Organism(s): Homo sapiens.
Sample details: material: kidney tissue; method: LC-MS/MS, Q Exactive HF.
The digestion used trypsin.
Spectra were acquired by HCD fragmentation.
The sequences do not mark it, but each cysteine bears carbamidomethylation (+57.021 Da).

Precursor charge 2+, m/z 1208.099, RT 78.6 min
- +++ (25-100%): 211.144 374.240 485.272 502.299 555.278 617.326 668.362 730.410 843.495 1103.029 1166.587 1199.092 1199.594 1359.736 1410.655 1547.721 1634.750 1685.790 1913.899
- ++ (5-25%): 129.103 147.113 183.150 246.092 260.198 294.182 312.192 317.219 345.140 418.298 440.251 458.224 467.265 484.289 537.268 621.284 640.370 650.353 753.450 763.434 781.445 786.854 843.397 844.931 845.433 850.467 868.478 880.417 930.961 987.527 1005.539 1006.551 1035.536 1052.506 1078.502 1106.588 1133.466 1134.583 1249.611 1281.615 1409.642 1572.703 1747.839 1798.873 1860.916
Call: PLTQDLLSHEDCYILDQGGLK (prob. 0.99)
Modified residues: only the fixed ones | Formula: C105H167N27O36S | From protein: Villin-1 (VIL1, P09327) | Residues: 274-294 | Species: Homo sapiens | Measured neutral mass: 2414.183 Da | Stretches of unproven order: P1-L2
Peak annotations:
mz,ion
147.11,y1
260.20,y2
317.22,y3
374.24,y4
502.30,y5
617.33,y6
730.41,y7
843.50,y8
1006.55,y9
1166.59,y10
1281.62,y11
1410.66,y12
1547.72,y13
1634.75,y14
1747.84,y15
1860.92,y16
930.96,y16^2+
1052.51,y18^2+
1103.03,y19^2+
211.14,b2
312.19,b3
440.25,b4
555.28,b5
668.36,b6
781.45,b7
868.48,b8
1005.54,b9
1134.58,b10
1249.61,b11
1409.64,b12
1572.70,b13
786.85,b13^2+
1685.79,b14
843.40,b14^2+
1798.87,b15
1913.90,b16
1078.50,b19^2+
129.10,y1-H2O
485.27,y5-NH3
294.18,b3-H2O
537.27,b5-H2O
650.35,b6-H2O
763.43,b7-H2O
850.47,b8-H2O
987.53,b9-H2O
183.15,a2
640.37,a6
753.45,a7
1106.59,a10
1199.09,p-H2O^2+
1199.59,p-NH3^2+
345.14,int(TQD)
458.22,int(LTQD)